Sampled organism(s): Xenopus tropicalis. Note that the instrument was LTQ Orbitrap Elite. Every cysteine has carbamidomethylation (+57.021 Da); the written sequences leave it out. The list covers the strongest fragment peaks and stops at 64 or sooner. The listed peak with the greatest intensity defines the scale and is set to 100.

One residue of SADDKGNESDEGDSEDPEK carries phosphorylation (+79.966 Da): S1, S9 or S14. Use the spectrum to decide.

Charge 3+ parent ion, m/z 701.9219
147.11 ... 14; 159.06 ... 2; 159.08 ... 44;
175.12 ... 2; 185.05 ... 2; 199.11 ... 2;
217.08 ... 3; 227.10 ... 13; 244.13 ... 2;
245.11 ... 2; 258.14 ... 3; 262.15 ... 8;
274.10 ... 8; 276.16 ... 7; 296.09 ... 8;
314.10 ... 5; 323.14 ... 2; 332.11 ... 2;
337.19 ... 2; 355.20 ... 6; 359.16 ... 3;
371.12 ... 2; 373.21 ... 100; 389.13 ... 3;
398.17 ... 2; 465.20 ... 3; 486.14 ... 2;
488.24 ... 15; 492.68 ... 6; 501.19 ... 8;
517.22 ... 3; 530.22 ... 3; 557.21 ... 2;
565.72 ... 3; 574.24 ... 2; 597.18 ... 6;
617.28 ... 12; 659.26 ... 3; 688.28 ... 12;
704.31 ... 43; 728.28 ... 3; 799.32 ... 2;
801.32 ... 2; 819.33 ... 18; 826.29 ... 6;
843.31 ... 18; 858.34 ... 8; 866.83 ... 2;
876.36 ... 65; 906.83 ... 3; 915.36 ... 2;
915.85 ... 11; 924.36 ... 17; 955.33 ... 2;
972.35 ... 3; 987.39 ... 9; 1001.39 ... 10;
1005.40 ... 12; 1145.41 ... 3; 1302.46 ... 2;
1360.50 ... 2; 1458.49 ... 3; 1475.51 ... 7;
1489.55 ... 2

S9 bears the modification, and the peptide is SADDKGNES[Phospho]DEGDSEDPEK. The evidence from y6 at 704.31, y7 at 819.33 and y8 at 876.36 fits S9 and not S14. For b2 at 159.08, b3 at 274.10 and b7 at 688.28, S9 gives a match and placement on S1 gives none.

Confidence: 99%
Ion assignments:
mz,ion
147.11,y1
159.08,b2
199.11,internal PE-CO
217.08,internal SE
227.10,internal PE
244.13,internal DK
258.14,y2-H2O
274.10,b3
276.16,y2
314.10,internal DSE-H2O
332.11,internal DSE
355.20,y3-H2O
359.16,internal DDK
371.12,b4-H2O
373.21,y3
389.13,b4
488.24,y4
501.19,b10-H3PO4++
517.22,b5
565.72,b11-H3PO4++
574.24,b6
617.28,y5
688.28,b7
704.31,y6
799.32,b8-H2O
801.32,y7-H2O
819.33,y7
866.83,y16-H3PO4++
876.36,y8
906.83,y16-H2O++
924.36,y17-H3PO4++
987.39,y9-H2O
1001.39,b10-H3PO4
1005.40,y9
1302.46,b13-H3PO4
1489.55,y14-H3PO4